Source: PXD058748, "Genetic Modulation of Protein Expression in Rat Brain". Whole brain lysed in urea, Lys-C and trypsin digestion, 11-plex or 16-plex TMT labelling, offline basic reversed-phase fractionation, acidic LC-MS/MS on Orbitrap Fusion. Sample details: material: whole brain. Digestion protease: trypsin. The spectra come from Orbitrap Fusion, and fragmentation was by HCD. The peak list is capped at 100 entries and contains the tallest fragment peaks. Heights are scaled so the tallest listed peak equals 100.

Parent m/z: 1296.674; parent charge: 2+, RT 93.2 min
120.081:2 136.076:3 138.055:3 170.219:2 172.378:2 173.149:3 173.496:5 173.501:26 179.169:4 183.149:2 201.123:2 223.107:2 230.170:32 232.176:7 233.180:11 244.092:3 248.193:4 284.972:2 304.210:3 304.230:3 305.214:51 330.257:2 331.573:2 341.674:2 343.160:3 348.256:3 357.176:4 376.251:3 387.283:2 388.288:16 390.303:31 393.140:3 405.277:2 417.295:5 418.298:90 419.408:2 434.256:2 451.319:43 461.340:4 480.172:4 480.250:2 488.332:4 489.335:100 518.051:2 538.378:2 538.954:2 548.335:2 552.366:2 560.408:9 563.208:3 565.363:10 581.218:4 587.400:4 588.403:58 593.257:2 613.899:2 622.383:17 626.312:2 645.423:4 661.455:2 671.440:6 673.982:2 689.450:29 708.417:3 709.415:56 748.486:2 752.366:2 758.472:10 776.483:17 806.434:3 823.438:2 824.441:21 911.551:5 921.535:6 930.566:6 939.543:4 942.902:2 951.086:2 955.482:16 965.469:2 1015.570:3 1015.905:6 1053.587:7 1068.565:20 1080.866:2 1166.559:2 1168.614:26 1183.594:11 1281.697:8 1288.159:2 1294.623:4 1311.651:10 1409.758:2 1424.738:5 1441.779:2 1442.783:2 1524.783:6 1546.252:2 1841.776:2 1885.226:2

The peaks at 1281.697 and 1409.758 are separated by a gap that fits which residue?
The spacing comes out at 128.061. That corresponds to glutamine (Q), residue mass 128.059.

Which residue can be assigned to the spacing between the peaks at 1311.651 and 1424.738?
The two peaks differ by 113.087; this matches leucine or isoleucine (L/I), residue mass 113.084.

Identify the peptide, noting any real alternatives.
[+304.2071]-LAVTSYNDIQDLMDSGNK[+304.2071] [99%]

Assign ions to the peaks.
  136.076 Imm-Y
  201.123 int VT
  244.092 int QD
  305.214 whole tag
  343.160 int NDI
  357.176 int DIQ
  390.303 a1
  393.140 int YND
  418.298 b1
  451.319 y1
  461.340 a2
  480.172 int SYND
  489.335 b2
  548.335 y2-NH3
  560.408 a3
  565.363 y2
  588.403 b3
  622.383 y3
  661.455 a4
  671.440 b4-H2O
  689.450 b4
  709.415 y4
  748.486 a5
  758.472 b5-H2O
  776.483 b5
  806.434 y5-H2O
  824.441 y5
  911.551 a6
  921.535 b6-H2O
  939.543 b6
  955.482 y6
  1053.587 b7
  1068.565 y7
  1166.559 y8-NH3
  1168.614 b8
  1183.594 y8
  1281.697 b9
  1288.159 prec-NH3++
  1294.623 y9-NH3
  1311.651 y9
  1409.758 b10
  1424.738 y10
  1524.783 b11